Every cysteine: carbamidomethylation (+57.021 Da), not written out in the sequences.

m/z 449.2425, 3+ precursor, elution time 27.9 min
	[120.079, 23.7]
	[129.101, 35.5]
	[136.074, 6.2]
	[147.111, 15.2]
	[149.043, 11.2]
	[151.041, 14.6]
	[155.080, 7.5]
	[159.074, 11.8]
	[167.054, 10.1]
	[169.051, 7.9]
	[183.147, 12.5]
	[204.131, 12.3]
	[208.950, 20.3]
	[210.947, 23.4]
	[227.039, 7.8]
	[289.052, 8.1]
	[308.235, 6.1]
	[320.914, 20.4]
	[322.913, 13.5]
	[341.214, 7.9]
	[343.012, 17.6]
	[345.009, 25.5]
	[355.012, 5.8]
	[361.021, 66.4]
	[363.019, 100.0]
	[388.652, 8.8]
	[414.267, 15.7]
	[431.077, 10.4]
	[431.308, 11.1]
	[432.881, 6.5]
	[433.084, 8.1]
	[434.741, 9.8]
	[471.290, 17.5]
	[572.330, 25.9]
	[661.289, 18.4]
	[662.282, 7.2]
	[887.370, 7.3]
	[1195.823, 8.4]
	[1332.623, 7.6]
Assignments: 147.111 = y1 +K, 204.131 = y2 +G, 414.267 = y4 +PI, 471.290 = y5 +G, 572.330 = y6 +T, 661.289 = b7, 129.101 = y1-H2O, 159.074 = a2
Proposed sequence: GEMKGSAITGPIGK
ID confidence: 0.90
Calculated mass: 1344.7071 Da
Cleavages seen: 6 of 13
Order not fixed by the main ion series: G1-A7, P11-I12

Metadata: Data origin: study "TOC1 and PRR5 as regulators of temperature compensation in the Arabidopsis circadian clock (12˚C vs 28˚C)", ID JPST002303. The sample material stems from Arabidopsis thaliana. For digestion, trypsin was used. Instrument: Orbitrap Exploris 480 (fragmentation by HCD).